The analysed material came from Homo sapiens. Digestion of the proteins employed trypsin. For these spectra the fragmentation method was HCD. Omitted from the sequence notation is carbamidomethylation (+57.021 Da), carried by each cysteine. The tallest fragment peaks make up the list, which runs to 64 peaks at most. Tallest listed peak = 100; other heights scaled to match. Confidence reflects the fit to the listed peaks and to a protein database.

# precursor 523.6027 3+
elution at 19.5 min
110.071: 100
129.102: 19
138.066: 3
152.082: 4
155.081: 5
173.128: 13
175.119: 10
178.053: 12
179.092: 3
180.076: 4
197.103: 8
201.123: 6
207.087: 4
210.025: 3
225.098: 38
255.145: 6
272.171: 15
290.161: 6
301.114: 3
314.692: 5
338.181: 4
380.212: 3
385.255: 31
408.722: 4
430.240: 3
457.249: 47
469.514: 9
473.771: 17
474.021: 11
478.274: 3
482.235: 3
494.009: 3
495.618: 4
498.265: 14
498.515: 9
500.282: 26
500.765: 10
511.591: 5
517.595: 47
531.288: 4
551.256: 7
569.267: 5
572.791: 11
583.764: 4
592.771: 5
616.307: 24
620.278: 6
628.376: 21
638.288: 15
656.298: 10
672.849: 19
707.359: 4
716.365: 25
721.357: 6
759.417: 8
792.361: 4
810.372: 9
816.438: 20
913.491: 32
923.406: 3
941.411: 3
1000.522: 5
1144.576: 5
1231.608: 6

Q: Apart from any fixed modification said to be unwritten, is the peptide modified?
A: No, none.

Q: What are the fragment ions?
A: 175.119 y(1) +R, 272.171 y(2) +P, 385.255 y(3) +I, 500.282 y(4) +D, 628.376 y(5) +K, 314.692 y(5)²⁺, 759.417 y(6) +M, 380.212 y(6)²⁺, 816.438 y(7) +G, 408.722 y(7)²⁺, 913.491 y(8) +P, 457.249 y(8)²⁺, 1000.522 y(9) +S, 500.765 y(9)²⁺, 1144.576 y(11) +GS, 572.791 y(11)²⁺, 1231.608 y(12) +S, 616.307 y(12)²⁺, 672.849 y(13)²⁺ +L, 716.365 y(14)²⁺ +S, 225.098 b(2) +HS, 338.181 b(3) +L, 482.235 b(5) +SG, 569.267 b(6) +S, 656.298 b(7) +S, 810.372 b(9) +PG, 941.411 b(10) +M, 592.771 b(12)²⁺ +KD, 255.145 y(2)-NH3, 707.359 y(14)-H2O²⁺, 207.087 b(2)-H2O, 551.256 b(6)-H2O, 638.288 b(7)-H2O, 792.361 b(9)-H2O, 923.406 b(10)-H2O, 583.764 b(12)-H2O²⁺, 197.103 a(2), 517.595 precursor-H2O³⁺, 155.081 internal PG, 173.128 internal SL-CO, 201.123 internal SL, 110.071 Imm-H

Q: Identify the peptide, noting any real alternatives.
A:
* HSLSGSSPGMKDIPR (99%)

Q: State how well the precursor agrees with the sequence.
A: We calculate m/z 523.5998, so the error is +5.5 ppm.

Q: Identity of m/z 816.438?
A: The signal at m/z 816.438 is annotated y(7): the last 7 residues (GMKDIPR), charge 1+.

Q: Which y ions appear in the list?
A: y1, y2, y3, y4, y5, y6, y7, y8, y9, y11, y12, y13 and y14.